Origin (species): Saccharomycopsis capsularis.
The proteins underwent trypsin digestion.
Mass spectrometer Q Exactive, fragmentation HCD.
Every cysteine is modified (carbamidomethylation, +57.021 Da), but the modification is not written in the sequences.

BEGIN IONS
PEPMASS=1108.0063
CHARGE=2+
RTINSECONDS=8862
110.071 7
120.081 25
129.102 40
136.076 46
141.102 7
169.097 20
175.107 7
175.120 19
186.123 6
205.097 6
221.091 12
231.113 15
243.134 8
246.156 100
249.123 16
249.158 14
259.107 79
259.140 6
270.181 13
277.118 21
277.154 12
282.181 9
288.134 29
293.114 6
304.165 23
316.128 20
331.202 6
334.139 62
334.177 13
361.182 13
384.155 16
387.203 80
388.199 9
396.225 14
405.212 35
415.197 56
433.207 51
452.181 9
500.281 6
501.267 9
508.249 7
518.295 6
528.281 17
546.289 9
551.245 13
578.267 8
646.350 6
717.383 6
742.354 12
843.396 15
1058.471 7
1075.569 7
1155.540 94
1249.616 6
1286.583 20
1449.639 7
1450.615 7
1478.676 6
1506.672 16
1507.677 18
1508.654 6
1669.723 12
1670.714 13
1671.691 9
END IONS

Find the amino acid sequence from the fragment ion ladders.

Precursor at m/z 1108.0063 and 2+, hence neutral mass 2213.998 Da.

Reading from the C-terminal end, the y series starts at water plus a proton (19.018):
y1 175.120: +156.102 = R
y2 246.156: +71.036 = A
y3 361.182: +115.026 = D
y4 508.249: +147.067 = F
y6 742.354: +234.105 = tentatively A + Y, or F + S, or H + P, order unknown
y7 843.396: +101.042 = T
y9 1058.471: +215.075 = tentatively N + T, or Q + S, order unknown
y10 1155.540: +97.069 = P
y11 1286.583: +131.043 = M
y12 1449.639: +163.056 = Y
y13 1506.672: +57.033 = G
y14 1669.723: +163.051 = Y
Mass difference, last y ion to MH+: 545.28 = a gap, left open

The b series goes from the N-terminus, and its starting value is a proton (1.007):
b2 277.118: +276.111 = tentatively E + F, order unknown
b3 334.139: +57.021 = G
b4 433.207: +99.068 = V
b5 546.289: +113.082 = L/I

Putting the steps together: [276.111 Da]GVLYGYMP[215.075 Da]T[234.105 Da]FDAR. This is not a full sequence. Leu and Ile weigh the same, so both are written L.

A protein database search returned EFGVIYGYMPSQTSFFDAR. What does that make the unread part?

EF weighs 276.111, for the gap of 276.111.
SQ weighs 215.091, for the gap of 215.075.
SF weighs 234.100, for the gap of 234.105.
Whole peptide: calculated 2214.009 Da, measured 2213.998.

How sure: 99%
Peak labels: {"y1": 175.120, "y2": 246.156, "y3": 361.182, "y4": 508.249, "y6": 742.354, "y7": 843.396, "y9": 1058.471, "y10": 1155.540, "y10²⁺": 578.267, "y11": 1286.583, "y12": 1449.639, "y13": 1506.672, "y14": 1669.723, "b2": 277.118, "b3": 334.139, "b4": 433.207, "b5": 546.289, "b2-H2O": 259.107, "b3-H2O": 316.128, "b4-H2O": 415.197, "b5-H2O": 528.281, "a2": 249.123, "a4": 405.212, "a5": 518.295, "internal-FG": 205.097, "internal-YG": 221.091, "internal-IY-CO": 249.158, "internal-GVI": 270.181, "internal-IY": 277.154, "internal-FGV": 304.165, "internal-IYG": 334.177, "internal-YGY": 384.155, "imm(F)": 120.081, "imm(Y)": 136.076, "y13+i": 1507.677, "y14+i": 1670.714}